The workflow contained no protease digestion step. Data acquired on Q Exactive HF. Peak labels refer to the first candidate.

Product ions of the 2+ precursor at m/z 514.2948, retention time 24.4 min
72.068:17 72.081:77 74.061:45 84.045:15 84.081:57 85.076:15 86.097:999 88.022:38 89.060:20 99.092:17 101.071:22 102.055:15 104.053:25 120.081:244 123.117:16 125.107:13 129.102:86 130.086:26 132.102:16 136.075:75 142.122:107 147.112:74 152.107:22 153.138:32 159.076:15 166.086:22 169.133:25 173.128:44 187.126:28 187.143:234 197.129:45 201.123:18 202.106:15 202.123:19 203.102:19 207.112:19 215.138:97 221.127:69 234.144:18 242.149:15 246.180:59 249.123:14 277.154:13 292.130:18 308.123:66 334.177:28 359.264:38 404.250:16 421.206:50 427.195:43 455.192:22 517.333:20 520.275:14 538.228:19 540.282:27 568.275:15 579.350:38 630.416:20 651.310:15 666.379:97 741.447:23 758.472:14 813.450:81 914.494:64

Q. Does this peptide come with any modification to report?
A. No, nothing to report.

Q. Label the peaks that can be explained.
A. {"y1 +K": 147.112, "y2 +V": 246.180, "y3 +L": 359.264, "y5 +GY": 579.350, "y6 +S": 666.379, "y7 +F": 813.450, "y8 +T": 914.494, "b2 +IT": 215.138, "y1-H2O": 129.102, "y1-NH3": 130.086, "b2-H2O": 197.129, "b6-H2O": 651.310, "a2": 187.143, "internal-TF-CO": 221.127, "internal-TF": 249.123, "internal-YL": 277.154, "internal-FSG": 292.130, "internal-SGY": 308.123, "internal-GYL": 334.177, "internal-SGYL": 421.206, "internal-FSGY": 455.192, "immonium V": 72.081, "immonium T": 74.061, "immonium K-NH3": 84.081, "immonium L/I": 86.097, "immonium F": 120.081, "immonium Y": 136.075}

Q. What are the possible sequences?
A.
#1 ITFSGYLVK [0.99]

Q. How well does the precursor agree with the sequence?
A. Calculation gives m/z 514.2948, hence an error of +0.1 ppm.

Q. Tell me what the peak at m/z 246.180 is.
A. For m/z 246.180, the assignment is y2: the last 2 residues (VK), charge 1+.

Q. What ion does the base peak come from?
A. It is immonium L/I at m/z 86.097: the immonium ion of leucine or isoleucine.